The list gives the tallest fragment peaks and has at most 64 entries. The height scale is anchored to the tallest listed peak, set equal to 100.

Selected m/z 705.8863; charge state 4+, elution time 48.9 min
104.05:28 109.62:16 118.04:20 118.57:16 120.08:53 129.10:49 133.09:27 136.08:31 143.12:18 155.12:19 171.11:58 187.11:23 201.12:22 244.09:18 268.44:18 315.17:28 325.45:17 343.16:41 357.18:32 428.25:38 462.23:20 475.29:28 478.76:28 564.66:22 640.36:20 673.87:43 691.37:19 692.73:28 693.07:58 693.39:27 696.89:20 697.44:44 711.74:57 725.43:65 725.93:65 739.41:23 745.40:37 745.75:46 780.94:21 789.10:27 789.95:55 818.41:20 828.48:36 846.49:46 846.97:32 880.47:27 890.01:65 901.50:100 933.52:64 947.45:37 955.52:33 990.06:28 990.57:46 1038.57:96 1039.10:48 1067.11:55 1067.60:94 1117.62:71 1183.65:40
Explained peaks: 475.29: y5, 691.37: y7 +TD, 901.50: y9 +PL, 1038.57: y10 +H, 640.36: y12^2 +LK, 725.43: y14^2 +GL, 789.95: y15^2 +E, 846.49: y16^2 +I, 564.66: y16^3, 890.01: y17^2 +S, 933.52: y18^2 +S, 990.06: y19^2 +L, 692.73: y20^3 +P, 1067.11: y21^2 +G, 711.74: y21^3, 1117.62: y22^2 +T, 789.10: y23^3 +M, 171.11: b2 +IG, 357.18: b4 +AD, 129.10: y1-H2O, 201.12: y2-NH3, 780.94: y15-H2O^2, 143.12: a2, 343.16: int GADV, 104.05: imm M, 693.07: y20^3 M+1, 725.93: y14^2 M+1, 990.57: y19^2 M+1, 1067.60: y21^2 M+1
Hits: {"IGADVMTGPLSSIEGLLKHPLTDSGLAK": 0.99}
Modified residues: none | Calculated monoisotopic mass: 2819.5103 Da | Explained intensity: 61% | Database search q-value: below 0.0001

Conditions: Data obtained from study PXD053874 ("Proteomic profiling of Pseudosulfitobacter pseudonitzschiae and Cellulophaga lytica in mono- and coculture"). The study covers Cellulophaga lytica and Pseudosulfitobacter pseudonitzschiae. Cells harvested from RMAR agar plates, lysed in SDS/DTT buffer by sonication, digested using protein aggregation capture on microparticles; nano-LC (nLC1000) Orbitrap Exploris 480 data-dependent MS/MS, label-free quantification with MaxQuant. Conditions of this sample: material: cells from agar colonies; medium: RMAR agar (1.2% agar). Protease: trypsin. Instrument: Orbitrap Exploris 480 (fragmentation by HCD).